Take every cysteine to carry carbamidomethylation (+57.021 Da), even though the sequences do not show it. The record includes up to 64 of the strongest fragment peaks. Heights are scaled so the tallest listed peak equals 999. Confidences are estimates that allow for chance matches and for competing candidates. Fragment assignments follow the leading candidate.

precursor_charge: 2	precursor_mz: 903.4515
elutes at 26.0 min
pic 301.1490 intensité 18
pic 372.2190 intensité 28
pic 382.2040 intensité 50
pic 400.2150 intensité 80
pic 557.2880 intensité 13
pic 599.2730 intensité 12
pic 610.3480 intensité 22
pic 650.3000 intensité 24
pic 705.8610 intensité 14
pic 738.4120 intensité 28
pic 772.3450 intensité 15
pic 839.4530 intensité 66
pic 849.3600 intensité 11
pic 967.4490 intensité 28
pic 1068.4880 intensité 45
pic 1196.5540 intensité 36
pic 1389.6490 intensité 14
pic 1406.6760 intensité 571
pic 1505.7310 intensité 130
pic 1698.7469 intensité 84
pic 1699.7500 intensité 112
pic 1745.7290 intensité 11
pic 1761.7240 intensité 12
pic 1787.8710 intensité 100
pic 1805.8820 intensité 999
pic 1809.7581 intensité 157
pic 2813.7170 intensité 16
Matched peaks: [(650.30, "y6"), (967.45, "y9"), (1068.49, "y10"), (1196.55, "y11"), (1406.68, "y13"), (1505.73, "y14"), (301.15, "b4"), (400.22, "b5"), (610.35, "b7"), (738.41, "b8"), (839.45, "b9"), (1389.65, "y13-NH3"), (382.20, "b5-H2O"), (372.22, "a5"), (1805.88, "parent")]
Candidates, best first:
1. GGSVVPLQTPGYTTSEGR (90%)
Formula: C77H124N22O28
Calculated mass: 1804.8955 Da
Error: -3.9 ppm
Share of listed intensity explained: 79%
Source protein: alpha-glucosidase (PDIGIT_LOCUS1610, A0A9W4U4C5)
Residues: 926-943
Species: Periconia digitata
Residues whose order the peaks leave open: G1-V4, P6-L7, P10-Y12, T13-R18

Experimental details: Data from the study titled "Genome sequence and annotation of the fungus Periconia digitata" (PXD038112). The sample material stems from Periconia digitata. Sample details: strain: Y3 (CNCM I-4278); material: mycelium. The digesting enzyme was trypsin. Mass spectrometer: timsTOF Pro.